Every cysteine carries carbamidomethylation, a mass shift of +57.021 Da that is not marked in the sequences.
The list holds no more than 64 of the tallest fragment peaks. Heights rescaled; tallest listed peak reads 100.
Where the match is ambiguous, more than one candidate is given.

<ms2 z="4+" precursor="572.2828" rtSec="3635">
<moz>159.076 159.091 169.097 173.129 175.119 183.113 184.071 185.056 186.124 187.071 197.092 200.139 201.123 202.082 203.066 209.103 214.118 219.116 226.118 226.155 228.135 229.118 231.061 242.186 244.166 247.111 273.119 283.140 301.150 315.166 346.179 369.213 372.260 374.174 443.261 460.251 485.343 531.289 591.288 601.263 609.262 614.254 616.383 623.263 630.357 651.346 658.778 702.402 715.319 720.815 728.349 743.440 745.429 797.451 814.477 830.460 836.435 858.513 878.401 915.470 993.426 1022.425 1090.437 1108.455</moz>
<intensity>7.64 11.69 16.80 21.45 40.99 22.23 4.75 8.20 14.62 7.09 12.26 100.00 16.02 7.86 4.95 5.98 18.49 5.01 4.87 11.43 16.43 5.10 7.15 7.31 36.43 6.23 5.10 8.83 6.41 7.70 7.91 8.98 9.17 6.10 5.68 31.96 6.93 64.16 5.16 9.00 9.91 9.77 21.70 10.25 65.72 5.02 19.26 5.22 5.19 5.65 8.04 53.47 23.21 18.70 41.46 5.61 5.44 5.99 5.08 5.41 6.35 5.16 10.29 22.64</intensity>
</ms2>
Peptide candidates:
* NIDDGTTDRPYSHALVAGIDR, 0.90
PTMs: none | Calculated mass: 2285.1036 Da | Intensity explained: 50% | Species: Dicentrarchus labrax | Stretches of unproven order: N1-I2, D3-H13, G18-D20
Peak assignments: [(175.119, "y(1)"), (460.251, "y(4)"), (531.289, "y(5)"), (630.357, "y(6)"), (743.440, "y(7)"), (814.477, "y(8)"), (228.135, "b(2)"), (273.119, "y(2)-NH3"), (797.451, "y(8)-NH3"), (200.139, "a(2)"), (315.166, "a(3)"), (159.076, "internal GT"), (201.123, "internal ID-CO"), (203.066, "internal DD-CO"), (209.103, "internal HA"), (229.118, "internal ID"), (231.061, "internal DD")]

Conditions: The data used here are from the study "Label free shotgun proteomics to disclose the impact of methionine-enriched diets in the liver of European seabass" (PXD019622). Sample organism: Dicentrarchus labrax. Experimental condition: material: liver; time: 85 days of feeding. Protease used: trypsin. Instrument | Q Exactive.